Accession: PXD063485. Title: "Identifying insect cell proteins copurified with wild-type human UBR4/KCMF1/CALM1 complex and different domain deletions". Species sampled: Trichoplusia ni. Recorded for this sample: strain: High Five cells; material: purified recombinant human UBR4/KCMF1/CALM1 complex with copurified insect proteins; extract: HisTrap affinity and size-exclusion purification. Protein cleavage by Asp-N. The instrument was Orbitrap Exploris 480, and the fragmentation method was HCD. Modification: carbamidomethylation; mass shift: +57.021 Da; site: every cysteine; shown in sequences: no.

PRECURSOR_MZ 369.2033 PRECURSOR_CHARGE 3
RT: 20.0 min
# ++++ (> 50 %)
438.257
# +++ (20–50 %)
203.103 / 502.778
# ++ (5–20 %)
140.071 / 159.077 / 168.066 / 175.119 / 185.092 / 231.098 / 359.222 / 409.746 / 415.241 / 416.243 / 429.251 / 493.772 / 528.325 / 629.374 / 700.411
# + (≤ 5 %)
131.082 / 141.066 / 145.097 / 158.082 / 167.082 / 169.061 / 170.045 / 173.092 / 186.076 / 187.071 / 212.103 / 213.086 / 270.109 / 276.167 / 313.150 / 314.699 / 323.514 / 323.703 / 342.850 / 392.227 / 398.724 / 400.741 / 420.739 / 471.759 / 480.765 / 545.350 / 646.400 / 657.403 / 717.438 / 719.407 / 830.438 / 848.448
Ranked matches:
1. TEGTATIRTR	99%
Molecular formula: C44H80N16O17 | Calculated mass: 1104.5887 Da | Share of listed intensity explained: 81% | Cleavages seen: 8 of 9 | Organism: Trichoplusia ni | Precursor neutral mass: 1104.588 Da | Order not shown by the fragments: I7-R8
Fragment annotation:
mz,ion
175.119,y1
276.167,y2
545.350,y4
646.400,y5
323.703,y5++
717.438,y6
359.222,y6++
409.746,y7++
438.257,y8++
502.778,y9++
231.098,b2
830.438,b8
415.241,y3-NH3
528.325,y4-NH3
629.374,y5-NH3
314.699,y5-H2O++
700.411,y6-NH3
400.741,y7-H2O++
429.251,y8-H2O++
493.772,y9-H2O++
213.086,b2-H2O
270.109,b3-H2O
203.103,a2
131.082,internal GT-CO
141.066,internal GT-H2O
145.097,internal TA-CO
159.077,internal GT
169.061,internal EG-H2O
173.092,internal TA
187.071,internal EG